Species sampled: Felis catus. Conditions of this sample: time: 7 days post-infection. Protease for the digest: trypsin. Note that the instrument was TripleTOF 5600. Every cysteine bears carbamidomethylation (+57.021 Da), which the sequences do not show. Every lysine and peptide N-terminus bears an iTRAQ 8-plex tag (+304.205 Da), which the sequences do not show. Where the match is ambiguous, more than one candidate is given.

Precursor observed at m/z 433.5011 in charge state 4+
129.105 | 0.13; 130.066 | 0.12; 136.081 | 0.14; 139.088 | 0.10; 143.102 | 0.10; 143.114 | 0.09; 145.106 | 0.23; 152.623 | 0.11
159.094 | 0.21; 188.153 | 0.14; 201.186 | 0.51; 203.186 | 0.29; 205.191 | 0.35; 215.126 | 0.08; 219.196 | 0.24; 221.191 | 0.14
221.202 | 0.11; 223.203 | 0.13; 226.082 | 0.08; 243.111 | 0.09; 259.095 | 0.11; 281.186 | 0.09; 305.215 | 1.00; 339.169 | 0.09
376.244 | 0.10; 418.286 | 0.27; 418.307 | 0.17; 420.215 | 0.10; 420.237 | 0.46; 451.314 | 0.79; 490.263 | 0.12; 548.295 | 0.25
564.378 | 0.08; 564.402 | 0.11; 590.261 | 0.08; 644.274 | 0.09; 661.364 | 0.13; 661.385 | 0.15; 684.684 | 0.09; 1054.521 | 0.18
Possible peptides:
1. DQLMFDLLK, 99%
Modifications: only the fixed ones
Elemental formula: C65[13C]14H131N17[15N]2O21S
Precursor error: -8.4 ppm
Cleavages seen: 6 of 8
Species: Felis catus
Measured neutral mass: 1729.975 Da
Identified fragments:
mz,ion
420.237,b1
451.314,y1
548.295,b2
564.402,y2
661.385,b3
1054.521,b6